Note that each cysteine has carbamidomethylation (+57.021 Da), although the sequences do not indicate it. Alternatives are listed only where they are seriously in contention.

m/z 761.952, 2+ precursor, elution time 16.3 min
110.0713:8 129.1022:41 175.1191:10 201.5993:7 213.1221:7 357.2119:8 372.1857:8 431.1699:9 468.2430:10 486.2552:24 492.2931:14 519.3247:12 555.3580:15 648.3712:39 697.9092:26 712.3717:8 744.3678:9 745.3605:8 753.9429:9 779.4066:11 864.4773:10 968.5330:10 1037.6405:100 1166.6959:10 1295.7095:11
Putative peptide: KVEEPEKKPLIGR, probability 99%
Chemical formula: C68H119N19O20
Theoretical neutral mass: 1521.8879 Da
Share of listed intensity explained: 65%
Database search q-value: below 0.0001
Source protein: Obg-like ATPase 1 (A0A7M7LS78)
Precursor neutral mass: 1521.889 Da
Annotation:
y1+: 175.1191
y5+: 555.3580
y9+: 1037.6405
y9++: 519.3247
y10+: 1166.6959
y11+: 1295.7095
y11++: 648.3712
y12++: 697.9092
b3+: 357.2119
b4+: 486.2552
b8+: 968.5330
b4-H2O+: 468.2430

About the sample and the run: Species sampled: Nasonia vitripennis. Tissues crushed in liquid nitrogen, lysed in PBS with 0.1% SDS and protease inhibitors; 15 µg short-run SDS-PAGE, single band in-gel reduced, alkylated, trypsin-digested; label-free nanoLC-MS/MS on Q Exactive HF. Enzyme: trypsin. Instrument = Q Exactive HF.